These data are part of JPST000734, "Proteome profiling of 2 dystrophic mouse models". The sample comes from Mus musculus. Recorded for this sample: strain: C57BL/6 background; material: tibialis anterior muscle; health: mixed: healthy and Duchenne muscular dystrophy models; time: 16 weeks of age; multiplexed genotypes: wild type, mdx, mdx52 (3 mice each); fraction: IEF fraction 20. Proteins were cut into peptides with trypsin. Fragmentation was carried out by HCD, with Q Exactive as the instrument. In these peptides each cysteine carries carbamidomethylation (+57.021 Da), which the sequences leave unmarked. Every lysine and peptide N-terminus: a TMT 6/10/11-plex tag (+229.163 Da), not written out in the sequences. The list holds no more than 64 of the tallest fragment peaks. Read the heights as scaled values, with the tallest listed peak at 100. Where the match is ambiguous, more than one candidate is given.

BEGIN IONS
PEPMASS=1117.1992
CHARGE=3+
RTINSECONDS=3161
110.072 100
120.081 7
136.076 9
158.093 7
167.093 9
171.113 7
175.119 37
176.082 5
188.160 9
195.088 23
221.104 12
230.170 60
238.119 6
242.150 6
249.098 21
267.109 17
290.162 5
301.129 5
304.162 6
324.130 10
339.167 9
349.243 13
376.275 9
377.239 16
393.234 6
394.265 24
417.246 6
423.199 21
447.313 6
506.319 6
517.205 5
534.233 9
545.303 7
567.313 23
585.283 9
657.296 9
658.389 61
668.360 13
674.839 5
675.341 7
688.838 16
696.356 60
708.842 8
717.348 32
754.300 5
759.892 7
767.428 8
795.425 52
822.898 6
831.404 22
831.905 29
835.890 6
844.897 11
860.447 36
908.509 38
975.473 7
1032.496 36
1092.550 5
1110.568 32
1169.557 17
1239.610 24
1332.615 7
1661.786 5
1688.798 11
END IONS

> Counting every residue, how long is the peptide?
27 residues in total.

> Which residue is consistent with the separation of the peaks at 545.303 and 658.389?
That is a gap of 113.086, so it matches leucine or isoleucine (L/I) (residue mass 113.084).

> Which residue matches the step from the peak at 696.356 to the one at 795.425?
The residue matching the gap of 99.069 is valine (V), residue mass 99.068.

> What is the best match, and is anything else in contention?
* FW[+3.9949]EVISDEHGIDPTGTYHGDSDLQLER [highly likely]

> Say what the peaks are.
110.072: immonium H
120.081: immonium F
136.076: immonium Y
158.093: y(1)-NH3
167.093: internal-HG-CO
171.113: internal-GI
175.119: y(1)
195.088: internal-HG
230.170: intact tag
242.150: internal-LQ
249.098: internal-EH-H2O
267.109: internal-EH
301.129: internal-YH
304.162: y(2)
324.130: internal-EHG
349.243: a(1)
377.239: b(1)
417.246: y(3)
423.199: internal-HGID
545.303: y(4)
567.313: b(2)
585.283: y(10)²⁺
657.296: internal-PTGTYH
658.389: y(5)
668.360: a(3)
688.838: b(9)²⁺
696.356: b(3)
717.348: b(10)²⁺
767.428: a(4)
795.425: b(4)
831.404: b(12)²⁺
831.905: b(12)²⁺ M+1
835.890: y(15)-H2O²⁺
844.897: y(15)²⁺
860.447: y(7)
908.509: b(5)
975.473: y(8)
1032.496: y(9)
1092.550: b(7)-H2O
1110.568: b(7)
1169.557: y(10)
1239.610: b(8)
1332.615: y(11)
1688.798: y(15)

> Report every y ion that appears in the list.
y1, y2, y3, y4, y5, y7, y8, y9, y10, y11 and y15.

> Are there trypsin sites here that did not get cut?
No missed cleavages.

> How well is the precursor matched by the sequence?
The theoretical value, m/z 1117.1985, yields a relative error of +0.6 ppm.